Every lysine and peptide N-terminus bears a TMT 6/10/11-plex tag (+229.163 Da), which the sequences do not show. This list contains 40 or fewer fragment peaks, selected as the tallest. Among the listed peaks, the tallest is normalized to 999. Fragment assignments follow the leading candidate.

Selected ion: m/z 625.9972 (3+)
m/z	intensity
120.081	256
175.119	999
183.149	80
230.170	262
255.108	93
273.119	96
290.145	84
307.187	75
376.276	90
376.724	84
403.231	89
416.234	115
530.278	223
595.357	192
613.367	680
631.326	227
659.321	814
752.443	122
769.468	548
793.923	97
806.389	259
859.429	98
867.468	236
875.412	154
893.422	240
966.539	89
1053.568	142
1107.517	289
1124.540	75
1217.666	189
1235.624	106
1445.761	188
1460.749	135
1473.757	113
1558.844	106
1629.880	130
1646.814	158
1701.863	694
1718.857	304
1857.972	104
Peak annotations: 175.119 y1+; 290.145 y2+; 403.231 y3+; 613.367 y5+; 307.187 y5++; 769.468 y6+; 1217.666 y10+; 1460.749 y13+; 416.234 b2+; 530.278 b4+; 659.321 b5+; 806.389 b6+; 893.422 b7+; 1107.517 b9+; 1473.757 b12+; 793.923 b13++; 1701.863 b14+; 273.119 y2-NH3+; 595.357 y5-H2O+; 752.443 y6-NH3+; 376.724 y6-NH3++; 867.468 y7-NH3+; 966.539 y8-NH3+; 1053.568 y9-NH3+; 875.412 b7-H2O+; 631.326 a5+; 1445.761 a12+; 120.081 imm(F); 230.170 intact tag
Interpretation: GEGGEFSVDRPIIDR, confident
Mods: only the fixed ones | Molecular formula: C78[13C]4H131N22[15N]O27 | Monoisotopic mass: 1874.9689 Da | Mass error: +0.4 ppm | Bond coverage: 10 of 14 | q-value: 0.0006 | Protein's organism: Canis lupus | Neutral mass: 1874.970 Da | Residues whose order the peaks leave open: G1-E2, V8-D9, P11-I12

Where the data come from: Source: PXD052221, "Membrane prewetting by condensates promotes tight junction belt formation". Material from Canis lupus familiaris was analysed. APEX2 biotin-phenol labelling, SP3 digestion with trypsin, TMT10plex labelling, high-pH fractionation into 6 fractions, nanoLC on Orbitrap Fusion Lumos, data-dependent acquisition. Sample details: strain: MDCK-II. Enzymatic digestion was performed using trypsin. Source instrument: Orbitrap Fusion Lumos.